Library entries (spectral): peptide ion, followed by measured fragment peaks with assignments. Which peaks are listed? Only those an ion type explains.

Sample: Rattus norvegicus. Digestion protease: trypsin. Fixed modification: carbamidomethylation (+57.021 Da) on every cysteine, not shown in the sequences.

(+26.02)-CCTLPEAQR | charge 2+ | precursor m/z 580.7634
mz: 101.07; I: 0.04; assignment: imm(Q)
mz: 102.06; I: 0.08; assignment: imm(E)
mz: 112.09; I: 0.03; assignment: imm(R-NH3)
mz: 133.04; I: 0.18; assignment: imm(C(cam))
mz: 158.09; I: 0.08; assignment: y1-NH3
mz: 159.06; I: 0.26; assignment: a1
mz: 175.12; I: 0.35; assignment: y1
mz: 187.05; I: 0.10; assignment: b1
mz: 187.14; I: 0.04; assignment: int TL-CO
mz: 197.13; I: 0.03; assignment: int TL-H2O
mz: 199.11; I: 0.08; assignment: int PE-CO
mz: 200.10; I: 0.07; assignment: int AQ
mz: 215.14; I: 0.02; assignment: int TL
mz: 227.10; I: 0.13; assignment: int PE
mz: 286.15; I: 0.06; assignment: y2-NH3
mz: 298.14; I: 0.10; assignment: int PEA
mz: 300.66; I: 0.06; assignment: y5^2
mz: 303.18; I: 0.05; assignment: y2
mz: 319.09; I: 0.21; assignment: a2
mz: 347.08; I: 0.17; assignment: b2
mz: 357.19; I: 0.08; assignment: y3-NH3
mz: 374.21; I: 0.25; assignment: y3
mz: 420.14; I: 0.04; assignment: a3
mz: 426.20; I: 0.07; assignment: int PEAQ
mz: 430.12; I: 0.13; assignment: b3-H2O
mz: 448.13; I: 0.13; assignment: b3
mz: 503.26; I: 0.08; assignment: y4
mz: 583.28; I: 0.14; assignment: y5-NH3
mz: 600.31; I: 1.00; assignment: y5
mz: 713.39; I: 0.24; assignment: y6
mz: 814.44; I: 0.41; assignment: y7
mz: 974.48; I: 0.04; assignment: y8
Match confidence: 90%

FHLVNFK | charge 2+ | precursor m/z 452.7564
mz: 110.07; I: 0.96; assignment: imm(H)
mz: 120.08; I: 1.00; assignment: imm(F)
mz: 129.10; I: 0.51; assignment: y1-H2O
mz: 130.09; I: 0.33; assignment: y1-NH3
mz: 147.11; I: 0.35; assignment: y1
mz: 185.17; I: 0.10; assignment: int LV-CO
mz: 213.16; I: 0.15; assignment: int LV
mz: 214.12; I: 0.11; assignment: int VN
mz: 223.16; I: 0.20; assignment: int HL-CO
mz: 234.12; I: 0.15; assignment: int NF-CO
mz: 251.15; I: 0.20; assignment: int HL
mz: 257.14; I: 0.25; assignment: a2
mz: 262.12; I: 0.05; assignment: int NF
mz: 276.17; I: 0.04; assignment: y2-H2O
mz: 285.13; I: 0.67; assignment: b2
mz: 294.18; I: 0.30; assignment: y2
mz: 327.20; I: 0.18; assignment: int LVN
mz: 350.22; I: 0.06; assignment: int HLV
mz: 379.22; I: 0.23; assignment: y6^2
mz: 391.20; I: 0.07; assignment: y3-NH3
mz: 398.22; I: 0.20; assignment: b3
mz: 408.22; I: 0.21; assignment: y3
mz: 464.26; I: 0.07; assignment: int HLVN
mz: 507.29; I: 0.17; assignment: y4
mz: 583.33; I: 0.04; assignment: a5
mz: 611.33; I: 0.05; assignment: b5
mz: 620.38; I: 0.21; assignment: y5
Match confidence: 99%

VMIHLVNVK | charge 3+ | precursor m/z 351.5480
mz: 104.05; I: 0.14; assignment: imm(M)
mz: 110.07; I: 1.00; assignment: imm(H)
mz: 129.10; I: 0.36; assignment: y1-H2O
mz: 130.09; I: 0.21; assignment: y1-NH3
mz: 147.11; I: 0.28; assignment: y1
mz: 203.12; I: 0.08; assignment: a2
mz: 246.18; I: 0.06; assignment: y2
mz: 327.20; I: 0.09; assignment: int LVN
mz: 355.22; I: 0.24; assignment: y6^2
mz: 360.22; I: 0.09; assignment: y3
mz: 364.23; I: 0.04; assignment: int IHL
mz: 382.19; I: 0.14; assignment: int MIH
mz: 459.29; I: 0.08; assignment: y4
mz: 464.26; I: 0.07; assignment: int HLVN
mz: 572.38; I: 0.14; assignment: y5
mz: 709.43; I: 0.08; assignment: y6
Match confidence: 99%